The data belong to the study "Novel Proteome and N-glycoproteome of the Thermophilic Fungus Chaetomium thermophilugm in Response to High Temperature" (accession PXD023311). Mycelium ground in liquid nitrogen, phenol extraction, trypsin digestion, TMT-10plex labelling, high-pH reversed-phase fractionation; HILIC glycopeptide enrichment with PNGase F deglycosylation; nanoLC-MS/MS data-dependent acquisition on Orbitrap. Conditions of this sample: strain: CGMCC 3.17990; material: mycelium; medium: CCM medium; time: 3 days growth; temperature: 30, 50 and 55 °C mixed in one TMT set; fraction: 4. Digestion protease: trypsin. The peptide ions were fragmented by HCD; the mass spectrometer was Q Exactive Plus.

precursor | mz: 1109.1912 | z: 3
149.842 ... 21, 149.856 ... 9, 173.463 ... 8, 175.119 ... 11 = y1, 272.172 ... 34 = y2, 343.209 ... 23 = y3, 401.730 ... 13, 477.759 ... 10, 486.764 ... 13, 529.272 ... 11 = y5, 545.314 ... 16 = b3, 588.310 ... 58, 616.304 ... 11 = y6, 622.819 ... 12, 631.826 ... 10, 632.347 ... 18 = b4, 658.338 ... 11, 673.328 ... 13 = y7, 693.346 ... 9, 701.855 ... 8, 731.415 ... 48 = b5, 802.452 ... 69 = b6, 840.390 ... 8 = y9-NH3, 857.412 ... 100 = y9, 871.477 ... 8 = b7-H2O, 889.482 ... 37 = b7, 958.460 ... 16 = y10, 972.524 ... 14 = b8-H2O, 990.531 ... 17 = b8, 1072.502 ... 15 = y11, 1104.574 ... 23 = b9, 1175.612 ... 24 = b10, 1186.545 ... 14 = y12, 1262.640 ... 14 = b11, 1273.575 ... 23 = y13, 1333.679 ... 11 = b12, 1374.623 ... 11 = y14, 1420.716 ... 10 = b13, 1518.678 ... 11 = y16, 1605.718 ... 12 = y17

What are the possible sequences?
(+229.16)-LSDSVASTNASASAASASGSTSNNTPSGSGEAPR
Match probability: 0.99